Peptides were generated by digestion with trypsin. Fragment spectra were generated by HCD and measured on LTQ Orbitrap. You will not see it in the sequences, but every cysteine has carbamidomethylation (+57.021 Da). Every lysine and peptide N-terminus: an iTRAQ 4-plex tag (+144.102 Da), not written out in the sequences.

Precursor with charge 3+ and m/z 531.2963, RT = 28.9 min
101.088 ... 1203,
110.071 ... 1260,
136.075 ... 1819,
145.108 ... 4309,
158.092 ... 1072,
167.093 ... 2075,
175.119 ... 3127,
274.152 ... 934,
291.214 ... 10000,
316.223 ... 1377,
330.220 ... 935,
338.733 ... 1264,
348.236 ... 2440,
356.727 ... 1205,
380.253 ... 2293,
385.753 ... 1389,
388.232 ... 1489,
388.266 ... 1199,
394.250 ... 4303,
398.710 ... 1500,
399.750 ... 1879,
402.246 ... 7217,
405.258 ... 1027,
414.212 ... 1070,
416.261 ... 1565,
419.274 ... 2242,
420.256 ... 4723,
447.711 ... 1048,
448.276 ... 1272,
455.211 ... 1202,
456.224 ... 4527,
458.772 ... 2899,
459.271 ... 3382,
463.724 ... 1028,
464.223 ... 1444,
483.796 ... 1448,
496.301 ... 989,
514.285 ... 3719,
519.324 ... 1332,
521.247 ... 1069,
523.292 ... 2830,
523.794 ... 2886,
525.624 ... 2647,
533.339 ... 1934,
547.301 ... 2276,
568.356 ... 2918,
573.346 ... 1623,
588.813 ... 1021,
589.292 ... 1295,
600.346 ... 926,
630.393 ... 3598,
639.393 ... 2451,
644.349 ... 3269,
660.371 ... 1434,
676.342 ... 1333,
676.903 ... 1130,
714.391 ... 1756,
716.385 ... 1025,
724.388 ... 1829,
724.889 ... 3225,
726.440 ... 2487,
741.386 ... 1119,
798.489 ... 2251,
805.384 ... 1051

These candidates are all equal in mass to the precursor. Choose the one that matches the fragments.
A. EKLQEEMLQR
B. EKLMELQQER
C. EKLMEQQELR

Answer A: EKLQEEMLQR.

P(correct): 99%
Identified fragments: 175.119: y1, 416.261: y3, 547.301: y4, 676.342: y5, 805.384: y6, 274.152: b1, 330.220: b3^2, 394.250: b4^2, 458.772: b5^2, 523.292: b6^2, 588.813: b7^2, 158.092: y1-NH3, 514.285: b6-H2O^2, 525.624: parent-NH3^3, 145.108: intact tag, 459.271: b5^2 M+1, 523.794: b6^2 M+1